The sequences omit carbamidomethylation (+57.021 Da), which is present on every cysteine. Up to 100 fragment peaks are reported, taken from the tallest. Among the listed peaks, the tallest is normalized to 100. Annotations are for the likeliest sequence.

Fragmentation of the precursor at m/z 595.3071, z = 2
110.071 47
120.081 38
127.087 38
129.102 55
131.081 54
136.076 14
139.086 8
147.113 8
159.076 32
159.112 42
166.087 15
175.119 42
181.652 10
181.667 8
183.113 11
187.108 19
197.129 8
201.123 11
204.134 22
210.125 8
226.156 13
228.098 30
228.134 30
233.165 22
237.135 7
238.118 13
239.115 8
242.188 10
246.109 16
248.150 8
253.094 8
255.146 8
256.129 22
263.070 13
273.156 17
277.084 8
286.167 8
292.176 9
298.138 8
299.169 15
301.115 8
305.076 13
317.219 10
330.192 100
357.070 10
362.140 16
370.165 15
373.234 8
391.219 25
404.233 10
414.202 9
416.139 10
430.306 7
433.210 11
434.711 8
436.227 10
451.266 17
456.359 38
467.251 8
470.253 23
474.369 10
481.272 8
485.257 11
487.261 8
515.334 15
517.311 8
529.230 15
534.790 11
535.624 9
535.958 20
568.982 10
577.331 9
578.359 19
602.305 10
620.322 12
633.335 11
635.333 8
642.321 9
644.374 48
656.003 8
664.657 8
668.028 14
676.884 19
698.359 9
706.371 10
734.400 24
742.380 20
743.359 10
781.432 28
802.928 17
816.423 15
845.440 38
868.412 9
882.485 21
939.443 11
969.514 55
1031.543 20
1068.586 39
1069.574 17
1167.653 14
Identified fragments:
ion	m/z
y2	204.13
y3	317.22
y4	430.31
y8	845.44
y10	1031.54
b2	159.08
b3	246.11
y2-NH3	187.11
b3-H2O	228.10
a2	131.08
Candidates: {"SASVDDANLLKG": "90%"}
PTMs: none
Formula: C49H84N14O20
Theoretical neutral mass: 1188.5986 Da
Precursor error: +0.9 ppm
Backbone bonds with an ion: 6 of 11
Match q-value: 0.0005
Source protein: NADH-quinone oxidoreductase subunit K (nuoK, P9WIX3)

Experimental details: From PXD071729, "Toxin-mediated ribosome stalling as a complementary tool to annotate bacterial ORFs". This sample is of Mycobacterium tuberculosis H37Rv origin. Digestion of the proteins employed trypsin. Instrument | Orbitrap Eclipse.